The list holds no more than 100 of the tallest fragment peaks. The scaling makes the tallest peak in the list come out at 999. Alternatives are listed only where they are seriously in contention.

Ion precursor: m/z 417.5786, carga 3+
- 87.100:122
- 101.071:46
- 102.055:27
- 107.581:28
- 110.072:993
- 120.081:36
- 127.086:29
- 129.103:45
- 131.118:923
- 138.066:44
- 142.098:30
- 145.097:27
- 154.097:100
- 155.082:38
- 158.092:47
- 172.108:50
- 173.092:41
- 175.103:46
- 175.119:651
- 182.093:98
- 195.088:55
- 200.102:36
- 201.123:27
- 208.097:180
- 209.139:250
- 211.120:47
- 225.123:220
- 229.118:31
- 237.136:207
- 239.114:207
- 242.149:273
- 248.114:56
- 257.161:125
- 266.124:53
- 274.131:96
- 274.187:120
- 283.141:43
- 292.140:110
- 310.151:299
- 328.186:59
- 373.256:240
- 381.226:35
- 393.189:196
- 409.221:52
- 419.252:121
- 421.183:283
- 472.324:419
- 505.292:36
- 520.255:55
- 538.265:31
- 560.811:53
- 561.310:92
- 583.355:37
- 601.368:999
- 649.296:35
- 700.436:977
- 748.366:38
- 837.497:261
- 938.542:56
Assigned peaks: y1 +R at 175.119, y2 +V at 274.187, y3 +V at 373.256, y4 +V at 472.324, y5 +E at 601.368, y6 +V at 700.436, y7 +H at 837.497, y7^2+ at 419.252, y8 +T at 938.542, y9^2+ +A at 505.292, b2 +LQ at 242.149, y1-NH3 at 158.092, y2-NH3 at 257.161, y5-H2O at 583.355, y10-NH3^2+ at 560.811, b2-NH3 at 225.123, AT-CO internal at 145.097, AT-H2O internal at 155.082, QA-CO internal at 172.108, AT internal at 173.092, QA internal at 200.102, VE-CO internal at 201.123, HV-CO internal at 209.139, TH-CO internal at 211.120, VE internal at 229.118, HV internal at 237.136, TH internal at 239.114, ATH-H2O internal at 292.140, ATH internal at 310.151, VEV internal at 328.186, ATHV internal at 409.221, imm. Q at 101.071, imm. E at 102.055, imm. H at 110.072
Leading candidate: LQATHVEVVVR
Assignment confidence: 99%
Elemental formula: C55H95N17O16 | Backbone bonds with an ion: 9 of 10 | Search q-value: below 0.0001

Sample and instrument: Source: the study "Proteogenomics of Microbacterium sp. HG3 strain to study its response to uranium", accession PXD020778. The sample originates from Microbacterium sp. Sample details: strain: HG3. For digestion, trypsin was used. The experiment used Q Exactive HF as its mass spectrometer.